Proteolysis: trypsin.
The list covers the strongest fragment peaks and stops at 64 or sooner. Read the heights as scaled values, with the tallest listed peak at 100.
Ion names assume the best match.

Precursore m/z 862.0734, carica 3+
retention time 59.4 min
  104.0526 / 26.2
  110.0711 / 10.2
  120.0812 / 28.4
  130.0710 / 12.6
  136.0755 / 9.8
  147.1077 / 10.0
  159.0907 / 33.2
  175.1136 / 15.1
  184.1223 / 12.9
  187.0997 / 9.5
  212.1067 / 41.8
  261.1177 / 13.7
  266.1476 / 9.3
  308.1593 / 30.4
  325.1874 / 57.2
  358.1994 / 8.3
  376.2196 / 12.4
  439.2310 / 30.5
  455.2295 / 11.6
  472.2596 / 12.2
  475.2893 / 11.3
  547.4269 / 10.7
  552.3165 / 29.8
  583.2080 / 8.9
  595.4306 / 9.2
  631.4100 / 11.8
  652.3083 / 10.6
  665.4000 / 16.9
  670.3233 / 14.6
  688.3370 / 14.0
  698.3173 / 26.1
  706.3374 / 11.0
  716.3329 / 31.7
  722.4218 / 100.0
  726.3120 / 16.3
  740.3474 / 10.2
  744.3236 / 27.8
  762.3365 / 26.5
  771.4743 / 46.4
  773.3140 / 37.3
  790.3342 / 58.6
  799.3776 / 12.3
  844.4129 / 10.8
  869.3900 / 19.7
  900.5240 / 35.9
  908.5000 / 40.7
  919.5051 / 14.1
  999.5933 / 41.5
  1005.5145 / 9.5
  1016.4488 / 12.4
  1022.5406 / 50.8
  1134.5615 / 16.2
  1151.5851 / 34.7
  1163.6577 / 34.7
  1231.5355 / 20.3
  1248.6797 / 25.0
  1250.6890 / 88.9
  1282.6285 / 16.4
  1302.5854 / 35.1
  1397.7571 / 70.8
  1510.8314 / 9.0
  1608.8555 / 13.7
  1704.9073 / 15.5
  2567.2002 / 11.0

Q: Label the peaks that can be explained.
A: {"y3": 439.23, "y4": 552.32, "y5": 665.40, "y6": 722.42, "y7": 908.50, "y8": 1022.54, "y9": 1151.59, "y10": 1282.63, "b7": 740.35, "b8": 869.39, "b9": 1016.45, "b12": 1231.54, "b13": 1302.59, "y8-17": 1005.51, "y9-17": 1134.56, "imm. M": 104.05, "imm. H": 110.07, "imm. F": 120.08, "imm. Y": 136.08, "imm. W": 159.09}

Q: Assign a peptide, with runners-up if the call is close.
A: {"MDSVAVHEFSAGAMENWGLITYR": 0.99}